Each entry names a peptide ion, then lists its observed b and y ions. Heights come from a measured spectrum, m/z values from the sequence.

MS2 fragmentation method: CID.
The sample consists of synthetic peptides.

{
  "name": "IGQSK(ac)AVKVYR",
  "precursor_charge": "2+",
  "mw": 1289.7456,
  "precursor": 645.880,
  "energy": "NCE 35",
  "ions": [
  {"mz": 299.1714, "intensity": 7, "ann": "b(3)"},
  {"mz": 338.1823, "intensity": 32, "ann": "y(2)"},
  {"mz": 368.2292, "intensity": 6, "ann": "y(6)^2+"},
  {"mz": 386.2034, "intensity": 6, "ann": "b(4)"},
  {"mz": 427.7584, "intensity": 8, "ann": "b(8)^2+"},
  {"mz": 437.2507, "intensity": 45, "ann": "y(3)"},
  {"mz": 453.2820, "intensity": 7, "ann": "y(7)^2+"},
  {"mz": 496.7980, "intensity": 31, "ann": "y(8)^2+"},
  {"mz": 556.3090, "intensity": 9, "ann": "b(5)"},
  {"mz": 560.8273, "intensity": 39, "ann": "y(9)^2+"},
  {"mz": 565.3456, "intensity": 66, "ann": "y(4)"},
  {"mz": 589.3380, "intensity": 100, "ann": "y(10)^2+"},
  {"mz": 627.3461, "intensity": 44, "ann": "b(6)"},
  {"mz": 664.4141, "intensity": 40, "ann": "y(5)"},
  {"mz": 726.4145, "intensity": 14, "ann": "b(7)"},
  {"mz": 735.4512, "intensity": 83, "ann": "y(6)"},
  {"mz": 854.5094, "intensity": 8, "ann": "b(8)"},
  {"mz": 905.5567, "intensity": 33, "ann": "y(7)"},
  {"mz": 953.5778, "intensity": 27, "ann": "b(9)"},
  {"mz": 992.5887, "intensity": 52, "ann": "y(8)"},
  {"mz": 1116.6411, "intensity": 14, "ann": "b(10)"},
  {"mz": 1120.6473, "intensity": 3, "ann": "y(9)"},
  {"mz": 1177.6688, "intensity": 3, "ann": "y(10)"}
]
}

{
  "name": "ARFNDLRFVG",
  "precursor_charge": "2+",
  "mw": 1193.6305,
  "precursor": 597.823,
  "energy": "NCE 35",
  "ions": [
  {"mz": 228.1455, "intensity": 3, "ann": "b(2)"},
  {"mz": 375.2139, "intensity": 1, "ann": "b(3)"},
  {"mz": 437.2381, "intensity": 16, "ann": "b(7)^2+"},
  {"mz": 478.2773, "intensity": 3, "ann": "y(4)"},
  {"mz": 489.2568, "intensity": 5, "ann": "b(4)"},
  {"mz": 510.7723, "intensity": 9, "ann": "b(8)^2+"},
  {"mz": 560.3065, "intensity": 12, "ann": "b(9)^2+"},
  {"mz": 562.3040, "intensity": 1, "ann": "y(9)^2+"},
  {"mz": 591.3613, "intensity": 95, "ann": "y(5)"},
  {"mz": 604.2838, "intensity": 100, "ann": "b(5)"},
  {"mz": 706.3882, "intensity": 3, "ann": "y(6)"},
  {"mz": 717.3679, "intensity": 3, "ann": "b(6)"},
  {"mz": 820.4312, "intensity": 3, "ann": "y(7)"},
  {"mz": 967.4996, "intensity": 9, "ann": "y(8)"}
]
}

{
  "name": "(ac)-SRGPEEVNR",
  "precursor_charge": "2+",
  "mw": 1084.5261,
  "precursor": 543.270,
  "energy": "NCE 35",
  "ions": [
  {"mz": 175.1190, "intensity": 21, "ann": "y(1)"},
  {"mz": 259.1401, "intensity": 3, "ann": "y(4)^2+"},
  {"mz": 285.1375, "intensity": 2, "ann": "b(5)^2+"},
  {"mz": 286.1510, "intensity": 31, "ann": "b(2)"},
  {"mz": 289.1619, "intensity": 11, "ann": "y(2)"},
  {"mz": 323.6614, "intensity": 2, "ann": "y(5)^2+"},
  {"mz": 343.1725, "intensity": 11, "ann": "b(3)"},
  {"mz": 349.6588, "intensity": 4, "ann": "b(6)^2+"},
  {"mz": 372.1878, "intensity": 12, "ann": "y(6)^2+"},
  {"mz": 388.2303, "intensity": 54, "ann": "y(3)"},
  {"mz": 399.1931, "intensity": 3, "ann": "b(7)^2+"},
  {"mz": 400.6985, "intensity": 9, "ann": "y(7)^2+"},
  {"mz": 440.2252, "intensity": 9, "ann": "b(4)"},
  {"mz": 456.2145, "intensity": 7, "ann": "b(8)^2+"},
  {"mz": 478.7491, "intensity": 22, "ann": "y(8)^2+"},
  {"mz": 517.2729, "intensity": 100, "ann": "y(4)"},
  {"mz": 569.2678, "intensity": 43, "ann": "b(5)"},
  {"mz": 646.3155, "intensity": 16, "ann": "y(5)"},
  {"mz": 698.3104, "intensity": 66, "ann": "b(6)"},
  {"mz": 743.3682, "intensity": 31, "ann": "y(6)"},
  {"mz": 797.3788, "intensity": 25, "ann": "b(7)"},
  {"mz": 800.3897, "intensity": 75, "ann": "y(7)"},
  {"mz": 911.4218, "intensity": 42, "ann": "b(8)"},
  {"mz": 956.4908, "intensity": 1, "ann": "y(8)"}
]
}

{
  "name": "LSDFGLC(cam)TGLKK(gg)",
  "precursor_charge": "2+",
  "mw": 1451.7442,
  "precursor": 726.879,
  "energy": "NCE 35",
  "ions": [
  {"mz": 261.1557, "intensity": 29, "ann": "y(1)"},
  {"mz": 316.1503, "intensity": 14, "ann": "b(3)"},
  {"mz": 389.2507, "intensity": 41, "ann": "y(2)"},
  {"mz": 410.7209, "intensity": 4, "ann": "y(6)^2+"},
  {"mz": 463.2187, "intensity": 5, "ann": "b(4)"},
  {"mz": 467.2629, "intensity": 2, "ann": "y(7)^2+"},
  {"mz": 495.7737, "intensity": 5, "ann": "y(8)^2+"},
  {"mz": 502.3347, "intensity": 24, "ann": "y(3)"},
  {"mz": 520.2402, "intensity": 16, "ann": "b(5)"},
  {"mz": 559.3562, "intensity": 45, "ann": "y(4)"},
  {"mz": 569.3079, "intensity": 33, "ann": "y(9)^2+"},
  {"mz": 596.8052, "intensity": 3, "ann": "b(11)^2+"},
  {"mz": 626.8214, "intensity": 45, "ann": "y(10)^2+"},
  {"mz": 633.3243, "intensity": 22, "ann": "b(6)"},
  {"mz": 660.4039, "intensity": 57, "ann": "y(5)"},
  {"mz": 670.3373, "intensity": 81, "ann": "y(11)^2+"},
  {"mz": 793.3549, "intensity": 10, "ann": "b(7)"},
  {"mz": 820.4346, "intensity": 100, "ann": "y(6)"},
  {"mz": 894.4026, "intensity": 12, "ann": "b(8)"},
  {"mz": 933.5186, "intensity": 32, "ann": "y(7)"},
  {"mz": 951.4241, "intensity": 6, "ann": "b(9)"},
  {"mz": 990.5401, "intensity": 68, "ann": "y(8)"},
  {"mz": 1064.5081, "intensity": 18, "ann": "b(10)"},
  {"mz": 1137.6085, "intensity": 18, "ann": "y(9)"},
  {"mz": 1192.6030, "intensity": 26, "ann": "b(11)"},
  {"mz": 1252.6354, "intensity": 6, "ann": "y(10)"},
  {"mz": 1339.6675, "intensity": 2, "ann": "y(11)"}
]
}

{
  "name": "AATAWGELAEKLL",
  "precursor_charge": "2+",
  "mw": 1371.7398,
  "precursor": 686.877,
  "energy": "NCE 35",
  "ions": [
  {"mz": 244.1292, "intensity": 2, "ann": "b(3)"},
  {"mz": 245.1860, "intensity": 6, "ann": "y(2)"},
  {"mz": 315.1663, "intensity": 2, "ann": "b(4)"},
  {"mz": 373.2809, "intensity": 7, "ann": "y(3)"},
  {"mz": 501.2456, "intensity": 11, "ann": "b(5)"},
  {"mz": 502.3235, "intensity": 7, "ann": "y(4)"},
  {"mz": 529.7977, "intensity": 9, "ann": "y(9)^2+"},
  {"mz": 558.2671, "intensity": 3, "ann": "b(6)"},
  {"mz": 564.7878, "intensity": 100, "ann": "b(11)^2+"},
  {"mz": 573.3607, "intensity": 9, "ann": "y(5)"},
  {"mz": 615.8401, "intensity": 8, "ann": "y(11)^2+"},
  {"mz": 621.3299, "intensity": 78, "ann": "b(12)^2+"},
  {"mz": 651.3586, "intensity": 7, "ann": "y(12)^2+"},
  {"mz": 800.3937, "intensity": 9, "ann": "b(8)"},
  {"mz": 815.4873, "intensity": 4, "ann": "y(7)"},
  {"mz": 871.4308, "intensity": 11, "ann": "b(9)"},
  {"mz": 872.5088, "intensity": 13, "ann": "y(8)"},
  {"mz": 1000.4734, "intensity": 32, "ann": "b(10)"},
  {"mz": 1058.5880, "intensity": 8, "ann": "y(9)"},
  {"mz": 1128.5684, "intensity": 51, "ann": "b(11)"},
  {"mz": 1129.6252, "intensity": 27, "ann": "y(10)"},
  {"mz": 1241.6525, "intensity": 6, "ann": "b(12)"}
]
}

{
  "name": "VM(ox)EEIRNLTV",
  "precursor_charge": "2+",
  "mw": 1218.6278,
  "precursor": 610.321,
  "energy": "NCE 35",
  "ions": [
  {"mz": 219.1339, "intensity": 14, "ann": "y(2)"},
  {"mz": 247.1111, "intensity": 5, "ann": "b(2)"},
  {"mz": 376.1537, "intensity": 3, "ann": "b(3)"},
  {"mz": 444.7158, "intensity": 5, "ann": "b(7)^2+"},
  {"mz": 446.2609, "intensity": 2, "ann": "y(4)"},
  {"mz": 487.2693, "intensity": 15, "ann": "y(8)^2+"},
  {"mz": 501.2579, "intensity": 23, "ann": "b(8)^2+"},
  {"mz": 505.1963, "intensity": 7, "ann": "b(4)"},
  {"mz": 551.7817, "intensity": 100, "ann": "b(9)^2+"},
  {"mz": 560.7870, "intensity": 5, "ann": "y(9)^2+"},
  {"mz": 602.3621, "intensity": 16, "ann": "y(5)"},
  {"mz": 618.2803, "intensity": 2, "ann": "b(5)"},
  {"mz": 715.4461, "intensity": 7, "ann": "y(6)"},
  {"mz": 774.3815, "intensity": 5, "ann": "b(6)"},
  {"mz": 844.4887, "intensity": 5, "ann": "y(7)"},
  {"mz": 888.4244, "intensity": 4, "ann": "b(7)"},
  {"mz": 973.5313, "intensity": 20, "ann": "y(8)"},
  {"mz": 1001.5084, "intensity": 30, "ann": "b(8)"},
  {"mz": 1102.5562, "intensity": 2, "ann": "b(9)"}
]
}

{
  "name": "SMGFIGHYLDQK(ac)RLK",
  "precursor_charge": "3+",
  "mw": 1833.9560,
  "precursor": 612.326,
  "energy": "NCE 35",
  "ions": [
  {"mz": 219.0798, "intensity": 4, "ann": "b(2)"},
  {"mz": 276.1013, "intensity": 3, "ann": "b(3)"},
  {"mz": 357.7347, "intensity": 4, "ann": "y(5)^2+"},
  {"mz": 423.1697, "intensity": 4, "ann": "b(4)"},
  {"mz": 447.2024, "intensity": 1, "ann": "b(8)^2+"},
  {"mz": 471.7902, "intensity": 2, "ann": "y(7)^2+"},
  {"mz": 536.2537, "intensity": 3, "ann": "b(5)"},
  {"mz": 553.3218, "intensity": 2, "ann": "y(8)^2+"},
  {"mz": 586.4035, "intensity": 3, "ann": "y(4)"},
  {"mz": 593.2752, "intensity": 2, "ann": "b(6)"},
  {"mz": 621.8513, "intensity": 3, "ann": "y(9)^2+"},
  {"mz": 650.3621, "intensity": 33, "ann": "y(10)^2+"},
  {"mz": 706.9041, "intensity": 33, "ann": "y(11)^2+"},
  {"mz": 714.4621, "intensity": 3, "ann": "y(5)"},
  {"mz": 780.4383, "intensity": 13, "ann": "y(12)^2+"},
  {"mz": 788.3904, "intensity": 1, "ann": "b(13)^2+"},
  {"mz": 808.9490, "intensity": 100, "ann": "y(13)^2+"},
  {"mz": 844.9325, "intensity": 2, "ann": "b(14)^2+"},
  {"mz": 874.4692, "intensity": 2, "ann": "y(14)^2+"},
  {"mz": 1121.5084, "intensity": 3, "ann": "b(10)"}
]
}

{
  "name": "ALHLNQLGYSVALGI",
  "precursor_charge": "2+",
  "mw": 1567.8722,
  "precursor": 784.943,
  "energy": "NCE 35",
  "ions": [
  {"mz": 302.2074, "intensity": 7, "ann": "y(3)"},
  {"mz": 373.2445, "intensity": 9, "ann": "y(4)"},
  {"mz": 435.2714, "intensity": 2, "ann": "b(4)"},
  {"mz": 472.3130, "intensity": 4, "ann": "y(5)"},
  {"mz": 505.7745, "intensity": 1, "ann": "b(9)^2+"},
  {"mz": 549.3143, "intensity": 4, "ann": "b(5)"},
  {"mz": 559.3450, "intensity": 10, "ann": "y(6)"},
  {"mz": 598.8248, "intensity": 16, "ann": "b(11)^2+"},
  {"mz": 634.3433, "intensity": 79, "ann": "b(12)^2+"},
  {"mz": 677.3729, "intensity": 26, "ann": "b(6)"},
  {"mz": 690.8853, "intensity": 92, "ann": "b(13)^2+"},
  {"mz": 692.8828, "intensity": 2, "ann": "y(13)^2+"},
  {"mz": 719.3961, "intensity": 100, "ann": "b(14)^2+"},
  {"mz": 722.4083, "intensity": 4, "ann": "y(7)"},
  {"mz": 749.4248, "intensity": 3, "ann": "y(14)^2+"},
  {"mz": 790.4570, "intensity": 3, "ann": "b(7)"},
  {"mz": 847.4785, "intensity": 6, "ann": "b(8)"},
  {"mz": 892.5139, "intensity": 4, "ann": "y(9)"},
  {"mz": 1010.5418, "intensity": 32, "ann": "b(9)"},
  {"mz": 1020.5724, "intensity": 2, "ann": "y(10)"},
  {"mz": 1097.5739, "intensity": 8, "ann": "b(10)"},
  {"mz": 1196.6422, "intensity": 22, "ann": "b(11)"},
  {"mz": 1267.6793, "intensity": 34, "ann": "b(12)"},
  {"mz": 1380.7634, "intensity": 3, "ann": "b(13)"}
]
}

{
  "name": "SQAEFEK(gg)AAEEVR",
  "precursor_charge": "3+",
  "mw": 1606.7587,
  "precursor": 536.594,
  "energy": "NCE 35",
  "ions": [
  {"mz": 175.1190, "intensity": 3, "ann": "y(1)"},
  {"mz": 216.0979, "intensity": 19, "ann": "b(2)"},
  {"mz": 266.6399, "intensity": 3, "ann": "y(4)^2+"},
  {"mz": 274.1874, "intensity": 8, "ann": "y(2)"},
  {"mz": 287.1350, "intensity": 5, "ann": "b(3)"},
  {"mz": 302.1585, "intensity": 3, "ann": "y(5)^2+"},
  {"mz": 337.6770, "intensity": 2, "ann": "y(6)^2+"},
  {"mz": 403.2299, "intensity": 13, "ann": "y(3)"},
  {"mz": 416.1776, "intensity": 6, "ann": "b(4)"},
  {"mz": 458.7460, "intensity": 17, "ann": "y(7)^2+"},
  {"mz": 467.7169, "intensity": 6, "ann": "b(7)^2+"},
  {"mz": 503.2354, "intensity": 9, "ann": "b(8)^2+"},
  {"mz": 523.2673, "intensity": 5, "ann": "y(8)^2+"},
  {"mz": 532.2725, "intensity": 11, "ann": "y(4)"},
  {"mz": 563.2460, "intensity": 5, "ann": "b(5)"},
  {"mz": 596.8015, "intensity": 16, "ann": "y(9)^2+"},
  {"mz": 603.3097, "intensity": 29, "ann": "y(5)"},
  {"mz": 661.3228, "intensity": 24, "ann": "y(10)^2+"},
  {"mz": 667.7966, "intensity": 3, "ann": "b(11)^2+"},
  {"mz": 674.3468, "intensity": 14, "ann": "y(6)"},
  {"mz": 692.2886, "intensity": 8, "ann": "b(6)"},
  {"mz": 696.8413, "intensity": 100, "ann": "y(11)^2+"},
  {"mz": 717.3308, "intensity": 3, "ann": "b(12)^2+"},
  {"mz": 916.4847, "intensity": 1, "ann": "y(7)"},
  {"mz": 1005.4636, "intensity": 1, "ann": "b(8)"}
]
}

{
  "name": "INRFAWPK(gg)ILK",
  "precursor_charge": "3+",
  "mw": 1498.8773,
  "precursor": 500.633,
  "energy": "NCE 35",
  "ions": [
  {"mz": 147.1128, "intensity": 3, "ann": "y(1)"},
  {"mz": 187.1441, "intensity": 5, "ann": "y(3)^2+"},
  {"mz": 228.1343, "intensity": 3, "ann": "b(2)"},
  {"mz": 260.1969, "intensity": 10, "ann": "y(2)"},
  {"mz": 301.6741, "intensity": 3, "ann": "b(5)^2+"},
  {"mz": 356.7394, "intensity": 87, "ann": "y(5)^2+"},
  {"mz": 373.2809, "intensity": 11, "ann": "y(3)"},
  {"mz": 384.2354, "intensity": 5, "ann": "b(3)"},
  {"mz": 394.7137, "intensity": 44, "ann": "b(6)^2+"},
  {"mz": 443.2401, "intensity": 19, "ann": "b(7)^2+"},
  {"mz": 449.7791, "intensity": 23, "ann": "y(6)^2+"},
  {"mz": 485.2976, "intensity": 10, "ann": "y(7)^2+"},
  {"mz": 531.3038, "intensity": 4, "ann": "b(4)"},
  {"mz": 558.8318, "intensity": 2, "ann": "y(8)^2+"},
  {"mz": 564.3091, "intensity": 9, "ann": "b(8)^2+"},
  {"mz": 602.3409, "intensity": 43, "ann": "b(5)"},
  {"mz": 615.4188, "intensity": 12, "ann": "y(4)"},
  {"mz": 620.8511, "intensity": 10, "ann": "b(9)^2+"},
  {"mz": 636.8824, "intensity": 11, "ann": "y(9)^2+"},
  {"mz": 677.3931, "intensity": 22, "ann": "b(10)^2+"},
  {"mz": 693.9039, "intensity": 38, "ann": "y(10)^2+"},
  {"mz": 712.4716, "intensity": 100, "ann": "y(5)"},
  {"mz": 788.4202, "intensity": 50, "ann": "b(6)"},
  {"mz": 898.5509, "intensity": 4, "ann": "y(6)"}
]
}

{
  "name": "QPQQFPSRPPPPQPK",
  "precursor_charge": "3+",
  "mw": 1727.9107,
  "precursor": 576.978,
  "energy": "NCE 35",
  "ions": [
  {"mz": 226.1186, "intensity": 3, "ann": "b(2)"},
  {"mz": 244.1656, "intensity": 6, "ann": "y(2)"},
  {"mz": 354.1772, "intensity": 3, "ann": "b(3)"},
  {"mz": 380.7213, "intensity": 6, "ann": "y(7)^2+"},
  {"mz": 458.7718, "intensity": 3, "ann": "y(8)^2+"},
  {"mz": 502.2878, "intensity": 23, "ann": "y(9)^2+"},
  {"mz": 550.8142, "intensity": 100, "ann": "y(10)^2+"},
  {"mz": 566.3297, "intensity": 8, "ann": "y(5)"},
  {"mz": 624.3484, "intensity": 39, "ann": "y(11)^2+"},
  {"mz": 663.3824, "intensity": 5, "ann": "y(6)"},
  {"mz": 688.3777, "intensity": 26, "ann": "y(12)^2+"},
  {"mz": 743.3835, "intensity": 10, "ann": "b(13)^2+"},
  {"mz": 752.4070, "intensity": 19, "ann": "y(13)^2+"},
  {"mz": 760.4352, "intensity": 19, "ann": "y(7)"},
  {"mz": 791.9099, "intensity": 3, "ann": "b(14)^2+"}
]
}

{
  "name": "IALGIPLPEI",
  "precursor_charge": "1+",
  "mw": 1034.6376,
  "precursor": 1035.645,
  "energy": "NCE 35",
  "ions": [
  {"mz": 355.2340, "intensity": 2, "ann": "b(4)"},
  {"mz": 358.1973, "intensity": 28, "ann": "y(3)"},
  {"mz": 468.3181, "intensity": 2, "ann": "b(5)"},
  {"mz": 471.2813, "intensity": 2, "ann": "y(4)"},
  {"mz": 565.3708, "intensity": 22, "ann": "b(6)"},
  {"mz": 568.3341, "intensity": 75, "ann": "y(5)"},
  {"mz": 678.4549, "intensity": 26, "ann": "b(7)"},
  {"mz": 681.4182, "intensity": 8, "ann": "y(6)"},
  {"mz": 738.4396, "intensity": 6, "ann": "y(7)"},
  {"mz": 775.5076, "intensity": 6, "ann": "b(8)"},
  {"mz": 851.5237, "intensity": 10, "ann": "y(8)"},
  {"mz": 904.5502, "intensity": 45, "ann": "b(9)"},
  {"mz": 922.5608, "intensity": 100, "ann": "y(9)"}
]
}

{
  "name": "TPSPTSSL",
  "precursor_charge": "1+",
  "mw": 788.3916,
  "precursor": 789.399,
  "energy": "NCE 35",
  "ions": [
  {"mz": 286.1397, "intensity": 6, "ann": "b(3)"},
  {"mz": 306.1660, "intensity": 4, "ann": "y(3)"},
  {"mz": 383.1925, "intensity": 4, "ann": "b(4)"},
  {"mz": 407.2137, "intensity": 3, "ann": "y(4)"},
  {"mz": 484.2402, "intensity": 11, "ann": "b(5)"},
  {"mz": 504.2664, "intensity": 100, "ann": "y(5)"},
  {"mz": 571.2722, "intensity": 13, "ann": "b(6)"},
  {"mz": 591.2985, "intensity": 46, "ann": "y(6)"},
  {"mz": 658.3043, "intensity": 17, "ann": "b(7)"},
  {"mz": 688.3512, "intensity": 13, "ann": "y(7)"}
]
}